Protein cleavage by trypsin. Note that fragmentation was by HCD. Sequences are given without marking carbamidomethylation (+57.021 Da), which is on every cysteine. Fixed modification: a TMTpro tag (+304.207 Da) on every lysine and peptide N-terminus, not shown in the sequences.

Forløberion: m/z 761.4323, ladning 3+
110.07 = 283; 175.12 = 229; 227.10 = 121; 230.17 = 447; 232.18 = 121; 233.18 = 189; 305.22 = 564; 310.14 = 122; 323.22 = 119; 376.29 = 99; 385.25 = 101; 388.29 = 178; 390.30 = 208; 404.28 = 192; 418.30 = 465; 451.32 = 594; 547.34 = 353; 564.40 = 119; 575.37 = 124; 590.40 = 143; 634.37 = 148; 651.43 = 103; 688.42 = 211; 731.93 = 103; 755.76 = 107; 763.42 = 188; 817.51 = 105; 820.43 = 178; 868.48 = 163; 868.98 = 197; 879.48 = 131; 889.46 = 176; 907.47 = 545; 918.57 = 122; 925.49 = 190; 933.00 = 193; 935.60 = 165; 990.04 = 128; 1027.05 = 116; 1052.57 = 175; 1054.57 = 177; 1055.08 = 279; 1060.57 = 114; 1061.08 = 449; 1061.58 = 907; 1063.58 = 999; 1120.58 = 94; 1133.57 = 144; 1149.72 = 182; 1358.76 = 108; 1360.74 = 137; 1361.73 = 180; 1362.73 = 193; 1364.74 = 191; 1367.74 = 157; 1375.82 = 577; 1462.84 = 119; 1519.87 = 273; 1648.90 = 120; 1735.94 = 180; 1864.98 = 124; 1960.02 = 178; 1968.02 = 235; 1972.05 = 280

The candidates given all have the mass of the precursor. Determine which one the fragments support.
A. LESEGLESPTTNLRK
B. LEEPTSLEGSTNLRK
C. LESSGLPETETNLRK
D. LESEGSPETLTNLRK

D, LESEGSPETLTNLRK.

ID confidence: confident
Assigned peaks:
mz,ion
451.32,y1
935.60,y5
1149.72,y7
575.37,y7(2+)
1375.82,y9
688.42,y9(2+)
1462.84,y10
731.93,y10(2+)
1519.87,y11
1648.90,y12
1735.94,y13
868.48,y13(2+)
1864.98,y14
933.00,y14(2+)
418.30,b1
547.34,b2
634.37,b3
763.42,b4
820.43,b5
907.47,b6
1133.57,b8
590.40,y2-17
817.51,y4-17
918.57,y5-17
889.46,b6-18
390.30,a1
879.48,a6
755.76,precursor-17(3+)
227.10,internal PE
305.22,whole tag
868.98,y13(2+) 13C